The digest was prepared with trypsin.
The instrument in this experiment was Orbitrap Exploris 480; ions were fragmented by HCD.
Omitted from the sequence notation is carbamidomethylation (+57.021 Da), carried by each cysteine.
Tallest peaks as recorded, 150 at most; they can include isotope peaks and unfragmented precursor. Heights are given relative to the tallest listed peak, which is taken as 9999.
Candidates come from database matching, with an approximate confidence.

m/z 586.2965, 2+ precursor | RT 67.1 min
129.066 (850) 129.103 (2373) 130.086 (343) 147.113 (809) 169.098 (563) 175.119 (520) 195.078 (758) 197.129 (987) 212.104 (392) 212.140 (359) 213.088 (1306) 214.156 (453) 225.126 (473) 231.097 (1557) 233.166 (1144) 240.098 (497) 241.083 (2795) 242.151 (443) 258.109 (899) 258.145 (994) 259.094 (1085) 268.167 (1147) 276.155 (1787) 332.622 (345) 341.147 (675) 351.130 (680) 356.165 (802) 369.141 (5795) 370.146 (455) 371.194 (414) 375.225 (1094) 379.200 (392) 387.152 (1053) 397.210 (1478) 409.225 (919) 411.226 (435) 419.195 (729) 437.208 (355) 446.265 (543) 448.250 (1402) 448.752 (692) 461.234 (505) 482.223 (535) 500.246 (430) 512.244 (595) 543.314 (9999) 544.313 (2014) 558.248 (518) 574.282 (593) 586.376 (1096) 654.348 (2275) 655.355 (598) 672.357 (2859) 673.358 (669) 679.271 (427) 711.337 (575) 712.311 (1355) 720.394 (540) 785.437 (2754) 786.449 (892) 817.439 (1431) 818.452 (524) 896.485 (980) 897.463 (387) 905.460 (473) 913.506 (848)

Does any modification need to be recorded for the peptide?
No, nothing to report.

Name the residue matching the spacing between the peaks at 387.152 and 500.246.
That is a gap of 113.094, so it matches leucine or isoleucine (L/I) (residue mass 113.084).

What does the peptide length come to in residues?
Length: 10 residues.

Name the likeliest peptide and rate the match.
EEQLEPAVEK
Certainty: high
Also possible: -

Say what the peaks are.
y1-H2O (129.10), y1-NH3 (130.09), y1 (147.11), internal PA (169.10), internal QL-CO (214.16), a2 (231.10), internal EQ-H2O (240.10), b2-H2O (241.08), internal QL (242.15), internal EQ (258.11), y2-H2O (258.15), b2 (259.09), internal PAV (268.17), y2 (276.16), b3-H2O (369.14), b3-H2O iso1 (370.15), internal EQL (371.19), y3 (375.23), b3 (387.15), internal EPAV (397.21), internal LEPA (411.23), y4 (446.27), y8-H2O++ (448.25), y8-H2O++ iso1 (448.75), b4-H2O (482.22), b4 (500.25), y5 (543.31), y5 iso1 (544.31), y6-H2O (654.35), y6-H2O iso1 (655.36), y6 (672.36), y6 iso1 (673.36), y7 (785.44), y8-NH3 (896.49), y8 (913.51)

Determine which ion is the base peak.
m/z 543.314 is assigned as y5, that is, the last 5 residues (PAVEK), charge 1+.

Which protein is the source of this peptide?
Leucine-rich PPR motif-containing protein, mitochondrial (LRPPRC, P42704), residues 1227 to 1236.